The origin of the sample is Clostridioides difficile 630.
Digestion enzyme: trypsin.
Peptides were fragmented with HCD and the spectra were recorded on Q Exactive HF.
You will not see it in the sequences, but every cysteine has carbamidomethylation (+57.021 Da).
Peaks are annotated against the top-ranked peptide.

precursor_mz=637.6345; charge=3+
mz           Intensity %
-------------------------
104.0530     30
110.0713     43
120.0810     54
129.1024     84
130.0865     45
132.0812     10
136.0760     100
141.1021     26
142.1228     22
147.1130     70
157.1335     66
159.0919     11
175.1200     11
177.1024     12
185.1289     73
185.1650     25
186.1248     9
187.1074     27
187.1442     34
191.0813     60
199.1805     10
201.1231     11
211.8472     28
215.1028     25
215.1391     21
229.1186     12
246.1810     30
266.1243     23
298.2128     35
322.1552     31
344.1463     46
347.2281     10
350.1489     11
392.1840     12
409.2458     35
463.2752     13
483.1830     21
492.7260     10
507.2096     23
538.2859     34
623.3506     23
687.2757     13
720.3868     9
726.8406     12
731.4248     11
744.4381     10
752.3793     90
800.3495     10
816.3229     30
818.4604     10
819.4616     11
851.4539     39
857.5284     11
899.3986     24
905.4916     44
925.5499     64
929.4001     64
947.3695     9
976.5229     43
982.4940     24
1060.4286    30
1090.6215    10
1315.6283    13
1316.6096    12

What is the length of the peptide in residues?
Peptide length = 16 residues.

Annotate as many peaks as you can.
147.1130	y(1)
246.1810	y(2)
409.2458	y(3)
538.2859	y(4)
752.3793	y(6)
851.4539	y(7)
982.4940	y(8)
1315.6283	y(11)
726.8406	y(12)²⁺
899.3986	y(15)²⁺
215.1391	b(2)
800.3495	b(7)
929.4001	b(8)
1060.4286	b(9)
129.1024	y(1)-H2O
130.0865	y(1)-NH3
187.1442	a(2)
187.1074	int(VD-CO)
201.1231	int(VE-CO)
215.1028	int(VD)
229.1186	int(VE)
344.1463	int(DVE)
392.1840	int(VEY)
483.1830	int(TDEH)
507.2096	int(DVEY)
104.0530	immonium M
110.0713	immonium H
120.0810	immonium F
136.0760	immonium Y

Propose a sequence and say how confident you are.
ITDEHGFEMVDVEYVK [confident]